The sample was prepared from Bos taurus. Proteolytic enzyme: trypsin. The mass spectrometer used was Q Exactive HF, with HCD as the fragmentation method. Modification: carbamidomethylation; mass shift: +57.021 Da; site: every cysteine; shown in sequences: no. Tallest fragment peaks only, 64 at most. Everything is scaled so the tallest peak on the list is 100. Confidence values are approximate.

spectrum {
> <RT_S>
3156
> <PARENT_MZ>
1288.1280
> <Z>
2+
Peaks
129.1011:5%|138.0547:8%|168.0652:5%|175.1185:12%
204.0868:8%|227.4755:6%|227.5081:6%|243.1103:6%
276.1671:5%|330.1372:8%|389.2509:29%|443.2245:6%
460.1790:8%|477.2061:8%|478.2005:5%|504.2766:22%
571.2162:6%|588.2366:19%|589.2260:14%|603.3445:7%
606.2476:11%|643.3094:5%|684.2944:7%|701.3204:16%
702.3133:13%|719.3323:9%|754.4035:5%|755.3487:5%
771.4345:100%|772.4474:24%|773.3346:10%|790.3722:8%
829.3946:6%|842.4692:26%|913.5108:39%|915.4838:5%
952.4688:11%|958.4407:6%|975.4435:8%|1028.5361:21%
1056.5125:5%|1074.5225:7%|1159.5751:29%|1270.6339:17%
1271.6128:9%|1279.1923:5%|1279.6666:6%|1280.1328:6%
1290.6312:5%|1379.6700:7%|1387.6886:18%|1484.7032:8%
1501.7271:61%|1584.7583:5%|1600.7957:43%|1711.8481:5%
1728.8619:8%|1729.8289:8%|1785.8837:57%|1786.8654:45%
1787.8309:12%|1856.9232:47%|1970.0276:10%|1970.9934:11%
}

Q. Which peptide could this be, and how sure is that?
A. {"EFSNQLAGQVNVEMDAAPAVDLTR": "99%"}

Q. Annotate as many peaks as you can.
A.
- y1, 175.1185
- y2, 276.1671
- y3, 389.2509
- y4, 504.2766
- y5, 603.3445
- y7, 771.4345
- y8, 842.4692
- y9, 913.5108
- y10, 1028.5361
- y11, 1159.5751
- y13, 1387.6886
- y14, 1501.7271
- y15, 1600.7957
- y16, 1728.8619
- y17, 1785.8837
- y18, 1856.9232
- b5, 606.2476
- b6, 719.3323
- b7, 790.3722
- b9, 975.4435
- b10, 1074.5225
- y7-17, 754.4035
- y14-17, 1484.7032
- y16-17, 1711.8481
- b4-18, 460.1790
- b5-18, 588.2366
- b5-17, 589.2260
- b6-18, 701.3204
- b6-17, 702.3133
- b10-18, 1056.5125
- int NQ, 243.1103
- int SNQL, 443.2245
- int FSNQ, 477.2061

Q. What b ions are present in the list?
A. b5, b6, b7, b9 and b10.

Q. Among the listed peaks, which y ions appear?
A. y1, y2, y3, y4, y5, y7, y8, y9, y10, y11, y13, y14, y15, y16, y17 and y18.